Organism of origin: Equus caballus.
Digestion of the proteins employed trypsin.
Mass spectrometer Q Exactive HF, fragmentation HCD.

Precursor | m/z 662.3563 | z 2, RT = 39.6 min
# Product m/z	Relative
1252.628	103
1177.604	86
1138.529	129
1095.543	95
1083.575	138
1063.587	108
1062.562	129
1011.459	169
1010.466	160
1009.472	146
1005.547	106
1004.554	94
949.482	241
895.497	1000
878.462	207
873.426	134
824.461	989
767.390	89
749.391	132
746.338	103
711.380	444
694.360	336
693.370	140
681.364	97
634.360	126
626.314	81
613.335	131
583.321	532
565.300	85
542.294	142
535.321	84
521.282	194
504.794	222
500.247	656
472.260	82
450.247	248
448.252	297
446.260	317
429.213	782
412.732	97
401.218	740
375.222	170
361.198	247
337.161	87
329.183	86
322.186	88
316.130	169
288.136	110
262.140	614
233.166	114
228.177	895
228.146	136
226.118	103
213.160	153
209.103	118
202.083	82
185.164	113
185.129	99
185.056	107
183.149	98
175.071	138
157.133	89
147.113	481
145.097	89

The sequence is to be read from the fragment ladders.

The precursor is at m/z 662.3563, its charge is 2+, and its neutral mass is 1322.698 Da.

y ions: C-terminus first, starting mass water plus a proton (19.018):
y1 147.113: +128.095 = K
y2 262.140: +115.027 = D
y3 375.222: +113.082 = L/I
y4 446.260: +71.038 = A
y5 583.321: +137.061 = H
y6 711.380: +128.059 = Q
y7 824.461: +113.081 = L/I
y8 895.497: +71.036 = A
Subtract the last y ion from the whole peptide (MH+): 428.21 = a stretch that the mass alone does not identify

b ladder, read from the N-terminal end, beginning with a proton (1.007):
b ion 316.130: +315.123 = a gap (could be E + W, in either order)
b ion 429.213: +113.083 = L/I
b ion 500.247: +71.034 = A
b ion 613.335: +113.088 = L/I
b ion 878.462: +265.127 = a gap (could be H + Q, in either order)
b ion 949.482: +71.020 = A
b ion 1062.562: +113.080 = L/I
b ion 1177.604: +115.042 = D
Interval from the last b ion to the full peptide (MH+ less H2O): 128.09 = K

Partial sequence: (315.123 Da)LALQHALDK. Any L could be I.

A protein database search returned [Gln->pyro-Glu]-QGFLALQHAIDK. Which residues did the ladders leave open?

315.123 = [Gln->pyro-Glu]-QGF (calculated 315.122)
Total: 1322.698 Da calculated, 1322.698 Da from the precursor.

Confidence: confident, 99%
Labelled peaks: 147.11 is y_1; 157.13 is int(LA-CO); 185.13 is int(LA); 209.10 is int(HA); 262.14 is y_2; 288.14 is a_3; 316.13 is b_3; 322.19 is int(HAI); 337.16 is int(QHA); 375.22 is y_3; 401.22 is a_4; 412.73 is y_7 2+; 429.21 is b_4; 446.26 is y_4; 448.25 is y_8 2+; 450.25 is int(ALQH); 500.25 is b_5; 504.79 is y_9 2+; 565.30 is y_5-H2O; 583.32 is y_5; 613.34 is b_6; 693.37 is y_6-H2O; 694.36 is y_6-NH3; 711.38 is y_6; 824.46 is y_7; 878.46 is b_8; 895.50 is y_8; 949.48 is b_9; 1062.56 is b_10; 1177.60 is b_11